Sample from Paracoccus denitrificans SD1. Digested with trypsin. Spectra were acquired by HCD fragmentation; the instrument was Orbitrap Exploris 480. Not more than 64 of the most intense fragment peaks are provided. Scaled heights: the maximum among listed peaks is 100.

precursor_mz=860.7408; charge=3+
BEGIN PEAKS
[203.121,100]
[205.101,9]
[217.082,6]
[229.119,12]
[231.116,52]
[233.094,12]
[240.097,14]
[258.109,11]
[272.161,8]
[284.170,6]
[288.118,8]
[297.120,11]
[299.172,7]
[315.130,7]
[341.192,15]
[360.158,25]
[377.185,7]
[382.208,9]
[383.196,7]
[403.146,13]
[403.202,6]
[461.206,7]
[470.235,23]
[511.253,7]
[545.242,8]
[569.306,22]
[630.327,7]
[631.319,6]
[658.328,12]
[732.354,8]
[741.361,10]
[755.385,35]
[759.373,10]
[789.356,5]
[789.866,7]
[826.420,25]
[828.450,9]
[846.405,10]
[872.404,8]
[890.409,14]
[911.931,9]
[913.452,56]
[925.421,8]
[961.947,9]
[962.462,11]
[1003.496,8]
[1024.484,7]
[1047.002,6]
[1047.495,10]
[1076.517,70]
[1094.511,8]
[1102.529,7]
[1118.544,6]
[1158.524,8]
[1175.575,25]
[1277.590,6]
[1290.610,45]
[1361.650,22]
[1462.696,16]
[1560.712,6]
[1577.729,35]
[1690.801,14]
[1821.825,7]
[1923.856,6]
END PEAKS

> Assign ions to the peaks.
y2+ 284.17; y3+ 341.19; y4+ 470.24; y5+ 569.31; y6+ 755.39; y7+ 826.42; y8+ 913.45; y9+ 1076.52; y10+ 1175.58; y12+ 1361.65; y13+ 1462.70; y14+ 1577.73; y14++ 789.36; y15+ 1690.80; y16+ 1821.83; y17++ 961.95; y19++ 1047.00; b2+ 231.12; b3+ 360.16; b5+ 545.24; b6+ 658.33; b7+ 759.37; b8+ 890.41; b9+ 1003.50; b12+ 1290.61; y14-NH3+ 1560.71; y20-NH3++ 1102.53; b7-H2O+ 741.36; b8-H2O+ 872.40; a2+ 203.12; a6+ 630.33; TM-CO internal 205.10; DT internal 217.08; VE internal 229.12; TM internal 233.09; EQ-H2O internal 240.10; EQ internal 258.11; GLT internal 272.16; DTA internal 288.12; EQG-H2O internal 297.12; QGL internal 299.17; EQG internal 315.13; DTAD internal 403.15; GLTM internal 403.20; TMID internal 461.21; y19++ M+1 1047.50

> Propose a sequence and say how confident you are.
MVEQGLTMIDTADVYSAWVEGHK
Certainty: near certain, 99%